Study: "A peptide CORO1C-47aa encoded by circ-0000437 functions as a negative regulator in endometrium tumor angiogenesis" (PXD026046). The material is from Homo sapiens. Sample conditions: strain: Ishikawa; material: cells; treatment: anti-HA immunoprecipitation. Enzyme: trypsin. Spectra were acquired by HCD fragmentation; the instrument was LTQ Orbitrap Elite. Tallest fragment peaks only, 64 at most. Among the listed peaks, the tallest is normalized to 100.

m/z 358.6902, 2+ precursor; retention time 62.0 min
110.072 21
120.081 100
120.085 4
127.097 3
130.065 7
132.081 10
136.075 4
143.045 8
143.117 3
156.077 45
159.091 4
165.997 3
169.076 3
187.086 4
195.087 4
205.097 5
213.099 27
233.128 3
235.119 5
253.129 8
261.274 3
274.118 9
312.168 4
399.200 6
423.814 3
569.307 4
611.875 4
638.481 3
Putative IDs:
1. FGLSVGH | 0.99
Modifications: none
Explained intensity: 72%
Backbone bonds with an ion: 6 of 6
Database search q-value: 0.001
Precursor neutral mass: 715.366 Da
Annotation:
- 110.072: imm(H)
- 120.081: imm(F)
- 156.077: y1
- 187.086: b2-18
- 195.087: y2-18
- 205.097: b2
- 213.099: y2
- 312.168: y3
- 399.200: y4
- 569.307: y6